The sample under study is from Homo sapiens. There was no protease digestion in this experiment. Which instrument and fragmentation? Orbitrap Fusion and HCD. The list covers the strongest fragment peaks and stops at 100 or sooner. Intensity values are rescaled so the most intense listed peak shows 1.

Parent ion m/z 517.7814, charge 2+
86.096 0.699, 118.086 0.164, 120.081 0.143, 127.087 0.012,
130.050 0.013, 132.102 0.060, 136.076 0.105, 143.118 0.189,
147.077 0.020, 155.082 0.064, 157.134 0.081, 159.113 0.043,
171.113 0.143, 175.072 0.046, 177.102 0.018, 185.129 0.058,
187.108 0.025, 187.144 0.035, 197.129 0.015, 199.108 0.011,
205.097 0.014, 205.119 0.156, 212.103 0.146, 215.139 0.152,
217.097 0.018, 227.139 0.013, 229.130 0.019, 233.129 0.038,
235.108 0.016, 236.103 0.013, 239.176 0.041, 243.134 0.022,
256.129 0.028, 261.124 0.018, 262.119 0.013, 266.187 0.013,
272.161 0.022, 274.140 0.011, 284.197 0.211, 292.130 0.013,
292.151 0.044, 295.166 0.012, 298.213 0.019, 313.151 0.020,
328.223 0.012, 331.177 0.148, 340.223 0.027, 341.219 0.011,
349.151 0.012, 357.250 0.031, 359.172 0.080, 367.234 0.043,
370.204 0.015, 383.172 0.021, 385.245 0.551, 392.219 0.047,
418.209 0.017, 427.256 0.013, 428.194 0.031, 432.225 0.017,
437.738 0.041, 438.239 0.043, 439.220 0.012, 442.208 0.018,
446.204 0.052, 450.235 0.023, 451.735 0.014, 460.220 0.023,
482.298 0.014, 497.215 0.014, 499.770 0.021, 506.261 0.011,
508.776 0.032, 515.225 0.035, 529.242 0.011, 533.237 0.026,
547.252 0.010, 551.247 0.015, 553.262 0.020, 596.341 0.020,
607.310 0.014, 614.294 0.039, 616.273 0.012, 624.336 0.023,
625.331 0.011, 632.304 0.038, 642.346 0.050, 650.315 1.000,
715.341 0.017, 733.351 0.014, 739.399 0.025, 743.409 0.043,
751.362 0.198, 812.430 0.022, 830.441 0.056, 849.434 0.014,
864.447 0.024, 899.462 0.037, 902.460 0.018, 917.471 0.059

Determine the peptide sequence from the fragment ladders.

The precursor is at m/z 517.7814, its charge is 2+, and its neutral mass is 1033.548 Da.

With water plus a proton (19.018) as the starting point, the y ladder from the C-terminus reads:
y1 118.086: +99.068 = V
y2 205.119: +87.033 = S
y3 292.151: +87.032 = S
y4 439.220: +147.069 = F
y ion 553.262: +114.042 = tentatively N, or G + G
y ion 650.315: +97.053 = P
y ion 751.362: +101.047 = T
y ion 864.447: +113.085 = L/I
From the last y ion to the intact peptide (MH+): 170.11 = possibly A + V, or G + L/I

Starting from a proton (1.007), the b series reads from the N-terminus:
b2 171.113: +170.106 = possibly A + V, or G + L/I
b3 284.197: +113.084 = L/I
b4 385.245: +101.048 = T
b5 482.298: +97.053 = P
b ion 596.341: +114.043 = tentatively N, or G + G
b ion 743.409: +147.068 = F
b ion 830.441: +87.032 = S
b ion 917.471: +87.030 = S
From the final b ion to the whole peptide (MH+ minus water): 99.07 = V

So far the sequence reads [170.106 Da]LTP[114.043 Da]FSSV, with masses in place of the unread parts. Leu and Ile weigh the same, so both are written L.

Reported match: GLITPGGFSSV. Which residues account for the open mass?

170.106 = GL (calculated 170.106)
114.043 = GG (calculated 114.043)
Peptide mass: 1033.544 Da (calculated).

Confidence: 99%
Peak assignments:
m/z 650.315: y7
m/z 86.096: immonium L/I
m/z 385.245: b4
m/z 284.197: b3
m/z 751.362: y8
m/z 143.118: a2
m/z 118.086: y1
m/z 205.119: y2
m/z 215.139: internal IT
m/z 212.103: internal PGG
m/z 171.113: b2
m/z 120.081: immonium F
m/z 359.172: internal PGGF
m/z 155.082: internal PG
m/z 917.471: b10
m/z 830.441: b9
m/z 446.204: internal PGGFS
m/z 175.072: internal SS
m/z 292.151: y3
m/z 367.234: b4-H2O
m/z 743.409: b8
m/z 632.304: y7-H2O
m/z 899.462: b10-H2O
m/z 187.144: internal IT-CO
m/z 508.776: precursor-H2O++
m/z 357.250: a4
m/z 256.129: internal TPG
m/z 533.237: internal PGGFSS
m/z 187.108: y2-H2O
m/z 864.447: y9
m/z 812.430: b9-H2O
m/z 313.151: internal TPGG
m/z 147.077: internal SS-CO
m/z 596.341: b7
m/z 553.262: y6
m/z 177.102: internal GF-CO
m/z 217.097: internal FS-H2O
m/z 235.108: internal FS
m/z 197.129: internal IT-H2O
m/z 733.351: y8-H2O
m/z 482.298: b5
m/z 205.097: internal GF
m/z 266.187: b3-H2O
m/z 262.119: internal GGF
m/z 292.130: internal GFS
m/z 349.151: internal GGFS
m/z 439.220: y4
m/z 127.087: internal PG-CO
m/z 328.223: internal LIT
m/z 199.108: internal TP
m/z 274.140: y3-H2O
Likely interfering peptide: ALLETNPYL (2+, m/z 517.28): y1 132.102, b2 185.129, y2 295.166, b3 298.213, y3 392.219, b4 427.256, y4 506.261, y5 607.310, b6 642.346, b7 739.399, y7 849.434, b8 902.460